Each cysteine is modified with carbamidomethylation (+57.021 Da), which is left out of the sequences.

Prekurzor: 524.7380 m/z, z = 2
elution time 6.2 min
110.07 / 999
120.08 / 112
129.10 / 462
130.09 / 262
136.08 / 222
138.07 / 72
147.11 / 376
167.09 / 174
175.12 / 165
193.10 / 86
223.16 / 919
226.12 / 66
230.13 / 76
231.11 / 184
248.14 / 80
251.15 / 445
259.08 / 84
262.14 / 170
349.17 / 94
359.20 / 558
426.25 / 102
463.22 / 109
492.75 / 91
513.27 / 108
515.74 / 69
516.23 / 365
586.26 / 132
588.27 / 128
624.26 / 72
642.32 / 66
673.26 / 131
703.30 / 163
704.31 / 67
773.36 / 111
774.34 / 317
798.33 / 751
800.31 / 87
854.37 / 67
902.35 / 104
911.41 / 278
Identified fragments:
147.11 y1
262.14 y2
349.17 y3
463.22 y4
798.33 y7
911.41 y8
251.15 b2
586.26 b5
902.35 b8
129.10 y1-H2O
130.09 y1-NH3
223.16 a2
515.74 precursor-H2O(2+)
516.23 precursor-NH3(2+)
110.07 immonium H
136.08 immonium Y
Call: HIGYDNSDK
Certainty: very high, 99%
Formula: C44H65N13O17; Error: -0.7 ppm; Explained intensity: 65%; Bonds covered: 6 of 8; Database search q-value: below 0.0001; Precursor neutral mass: 1047.461 Da
Probable co-eluting peptide: QFADNDPSR [z=2] - y1 175.12, y3 359.20, y5 588.27, y6 703.30, y7 774.34

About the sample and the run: The specimen is from Scophthalmus maximus. Sample details: material: liver lipid droplets; time: 48 hours post-injection; treatment: PBS injection (control). enzyme=trypsin. Setup: Q Exactive HF, HCD.